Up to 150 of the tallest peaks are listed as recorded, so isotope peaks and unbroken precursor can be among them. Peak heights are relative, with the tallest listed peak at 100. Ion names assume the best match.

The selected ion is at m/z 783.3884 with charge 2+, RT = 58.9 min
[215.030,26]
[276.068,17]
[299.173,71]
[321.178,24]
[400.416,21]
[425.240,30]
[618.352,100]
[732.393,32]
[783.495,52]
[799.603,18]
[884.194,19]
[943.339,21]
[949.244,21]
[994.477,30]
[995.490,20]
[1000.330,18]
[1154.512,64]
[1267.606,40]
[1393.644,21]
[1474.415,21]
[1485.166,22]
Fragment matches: 276.068 [internal C(cam)D], 299.173 [b3], 321.178 [y3], 618.352 [y5], 732.393 [y6], 994.477 [y8], 1154.512 [y9], 1267.606 [y10]
Best candidate: VAQLC(cam)DFNPK(lac)SSK - 0.90
Modifications: carbamidomethylation on C5 and lactylation on K10
Elemental formula: C67H108N18O23S
Monoisotopic mass: 1564.7555 Da
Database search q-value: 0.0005
Protein match: Clathrin light chain B (CLTB, P09497)
Taxon: Homo sapiens
Order not shown by the fragments: V1-Q3, D6-F7, P9-K10, S11-K13

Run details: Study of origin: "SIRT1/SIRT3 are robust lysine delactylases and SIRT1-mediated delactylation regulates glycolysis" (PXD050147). Organism of origin: Homo sapiens. The study asks whether the sirtuins SIRT1 and SIRT3 remove lysine lactylation (Kla) and which proteins they target. Proteins from wild-type, SIRT1 knockout and SIRT3 knockout HepG2 cells were digested, and lactylated or acetylated peptides were enriched with pan-specific antibodies and quantified. Sample details: strain: HepG2; material: cells; health: hepatoblastoma; genotype: wild type; extract: lysine lactylation peptide enrichment (pan anti-Kla). Enzymatic digestion was performed using trypsin. Peptides were fragmented with HCD and the spectra were recorded on Q Exactive HF.